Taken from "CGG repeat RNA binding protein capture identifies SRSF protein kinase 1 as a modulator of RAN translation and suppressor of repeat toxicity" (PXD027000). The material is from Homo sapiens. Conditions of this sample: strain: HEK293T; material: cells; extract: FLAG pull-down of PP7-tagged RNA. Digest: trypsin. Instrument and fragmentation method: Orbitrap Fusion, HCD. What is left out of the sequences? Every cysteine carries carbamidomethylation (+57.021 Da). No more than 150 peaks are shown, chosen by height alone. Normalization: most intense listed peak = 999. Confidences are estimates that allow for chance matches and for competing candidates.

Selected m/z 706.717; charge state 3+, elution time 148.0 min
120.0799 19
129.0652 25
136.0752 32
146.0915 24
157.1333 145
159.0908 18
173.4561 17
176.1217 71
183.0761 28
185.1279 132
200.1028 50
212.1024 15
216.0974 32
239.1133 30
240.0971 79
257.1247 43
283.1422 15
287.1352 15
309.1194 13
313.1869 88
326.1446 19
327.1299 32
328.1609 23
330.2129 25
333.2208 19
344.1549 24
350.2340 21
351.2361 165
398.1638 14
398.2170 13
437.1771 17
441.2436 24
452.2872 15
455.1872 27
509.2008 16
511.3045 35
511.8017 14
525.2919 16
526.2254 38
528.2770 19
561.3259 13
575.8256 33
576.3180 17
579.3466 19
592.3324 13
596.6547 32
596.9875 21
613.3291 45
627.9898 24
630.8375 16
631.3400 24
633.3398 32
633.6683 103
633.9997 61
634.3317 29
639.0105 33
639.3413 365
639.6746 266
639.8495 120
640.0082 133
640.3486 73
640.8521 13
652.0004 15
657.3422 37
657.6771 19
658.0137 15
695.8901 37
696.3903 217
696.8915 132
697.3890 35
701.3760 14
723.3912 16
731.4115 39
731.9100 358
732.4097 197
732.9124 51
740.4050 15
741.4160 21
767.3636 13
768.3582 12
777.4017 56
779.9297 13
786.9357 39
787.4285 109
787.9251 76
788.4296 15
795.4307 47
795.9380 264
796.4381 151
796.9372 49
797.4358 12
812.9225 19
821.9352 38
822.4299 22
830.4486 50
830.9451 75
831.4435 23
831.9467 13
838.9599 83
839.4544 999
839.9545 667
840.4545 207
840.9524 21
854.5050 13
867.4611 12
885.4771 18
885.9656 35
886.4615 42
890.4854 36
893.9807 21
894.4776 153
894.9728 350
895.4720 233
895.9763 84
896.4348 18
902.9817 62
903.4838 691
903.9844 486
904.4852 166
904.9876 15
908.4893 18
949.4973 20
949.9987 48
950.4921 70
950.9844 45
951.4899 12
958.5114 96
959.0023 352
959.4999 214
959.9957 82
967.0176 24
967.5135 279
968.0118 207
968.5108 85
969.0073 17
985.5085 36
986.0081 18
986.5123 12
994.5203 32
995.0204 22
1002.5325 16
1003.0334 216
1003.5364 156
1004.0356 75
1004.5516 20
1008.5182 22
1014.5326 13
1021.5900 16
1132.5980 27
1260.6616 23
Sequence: LAQQSQALQELISELDR(+10)R(+10)
Certainty: 99%
Could also be: nothing close
PTMs: a heavy SILAC label on R17 and a heavy SILAC label on R18 | Formula: C76[13C]12H152N20[15N]8O31 | Bond coverage: 12 of 17 | From protein: E3 ubiquitin-protein ligase TRIM21 (TRIM21, P19474) | Taxon: Homo sapiens | Precursor neutral mass: 2117.129 Da
Peaks accounted for:
y14++ 839.4544
y15++ 903.4838
y14++ iso1 839.9545
y15++ iso1 903.9844
y12++ 731.9100
b17-NH3++ 959.0023
y15-NH3++ 894.9728
b17++ 967.5135
y13++ 795.9380
y15-NH3++ iso1 895.4720
y11++ 696.3903
y17++ 1003.0334
b17-NH3++ iso1 959.4999
b17++ iso1 968.0118
y14++ iso2 840.4545
y12++ iso1 732.4097
y15++ iso2 904.4852
y2 351.2361
y17++ iso1 1003.5364
y15-H2O++ 894.4776
y13++ iso1 796.4381
a2 157.1333
b2 185.1279
y11++ iso1 696.8915
y13-NH3++ 787.4285
b17-H2O++ 958.5114
b3 313.1869
b17++ iso2 968.5108
y15-NH3++ iso2 895.9763
b17-NH3++ iso2 959.9957
y13-NH3++ iso1 787.9251
y14-NH3++ 830.9451
y17++ iso2 1004.0356
y2++ 176.1217
y12++ iso2 732.9124
int. AQ 200.1028
y14-H2O++ 830.4486
y13++ iso2 796.9372
int. QQ 257.1247
y13-H2O++ 786.9357
y11++ iso2 697.3890
int. QS 216.0974
y17-NH3++ 994.5203
b4 441.2436
int. QQS 344.1549
y10-NH3++ 631.3400
int. AQQ 328.1609
y14-NH3++ iso1 831.4435
y17-NH3++ iso1 995.0204
y14++ iso3 840.9524
b5 528.2770
int. QQS-H2O 326.1446
y4 579.3466
b17++ iso3 969.0073
y12-NH3++ 723.3912
y8 1021.5900
y10-H2O++ 630.8375
y15++ iso3 904.9876
int. SQA 287.1352
y13-NH3++ iso2 788.4296
y6++ 398.2170
y14-NH3++ iso2 831.9467
y13++ iso3 797.4358